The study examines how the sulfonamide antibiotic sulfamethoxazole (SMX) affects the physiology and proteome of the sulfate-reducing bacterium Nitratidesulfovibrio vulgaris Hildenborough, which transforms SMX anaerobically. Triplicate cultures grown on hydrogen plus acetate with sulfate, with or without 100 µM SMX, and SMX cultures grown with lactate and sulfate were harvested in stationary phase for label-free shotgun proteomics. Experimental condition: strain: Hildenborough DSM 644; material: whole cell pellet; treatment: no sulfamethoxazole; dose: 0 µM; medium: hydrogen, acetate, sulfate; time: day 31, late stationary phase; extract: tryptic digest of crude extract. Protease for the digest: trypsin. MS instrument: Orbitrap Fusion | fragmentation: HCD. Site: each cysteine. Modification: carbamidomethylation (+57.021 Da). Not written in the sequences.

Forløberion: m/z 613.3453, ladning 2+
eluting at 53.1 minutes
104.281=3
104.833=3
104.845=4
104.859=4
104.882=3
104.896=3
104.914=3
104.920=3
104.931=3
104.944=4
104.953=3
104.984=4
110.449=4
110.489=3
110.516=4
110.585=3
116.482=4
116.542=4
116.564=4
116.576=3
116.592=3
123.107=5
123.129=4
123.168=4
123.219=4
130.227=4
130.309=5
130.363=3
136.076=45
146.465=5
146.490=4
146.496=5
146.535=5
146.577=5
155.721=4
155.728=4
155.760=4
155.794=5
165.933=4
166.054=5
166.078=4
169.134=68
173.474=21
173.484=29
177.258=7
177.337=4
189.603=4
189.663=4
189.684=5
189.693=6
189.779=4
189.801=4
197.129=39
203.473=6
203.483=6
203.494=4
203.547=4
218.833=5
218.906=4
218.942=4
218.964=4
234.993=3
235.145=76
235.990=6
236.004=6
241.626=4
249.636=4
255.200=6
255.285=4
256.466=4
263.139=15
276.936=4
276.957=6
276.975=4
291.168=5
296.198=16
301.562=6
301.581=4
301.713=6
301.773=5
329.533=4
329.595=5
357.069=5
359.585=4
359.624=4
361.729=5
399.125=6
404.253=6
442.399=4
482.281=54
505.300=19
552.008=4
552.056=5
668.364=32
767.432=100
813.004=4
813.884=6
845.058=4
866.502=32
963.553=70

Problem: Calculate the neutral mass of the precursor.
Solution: It comes to 1224.676 Da, via (m/z − 1.00728) × 2.

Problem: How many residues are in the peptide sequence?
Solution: Residues: 11.

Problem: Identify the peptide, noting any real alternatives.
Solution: YVPVVYTIGSK [99%]

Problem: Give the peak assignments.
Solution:
136.08	Y immonium
169.13	int VP-CO
197.13	int VP
235.15	a_2
263.14	b_2
291.17	y_3
296.20	int VPV
404.25	y_4
482.28	y_9²⁺
505.30	y_5
668.36	y_6
767.43	y_7
866.50	y_8
963.55	y_9

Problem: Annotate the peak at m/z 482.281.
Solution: What appears at m/z 482.281 is y_9²⁺, namely the last 9 residues (PVVYTIGSK), charge 2+.

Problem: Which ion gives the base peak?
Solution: The annotation at m/z 767.432 is y_7, which stands for the last 7 residues (VYTIGSK), charge 1+.

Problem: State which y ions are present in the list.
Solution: y3, y4, y5, y6, y7, y8 and y9.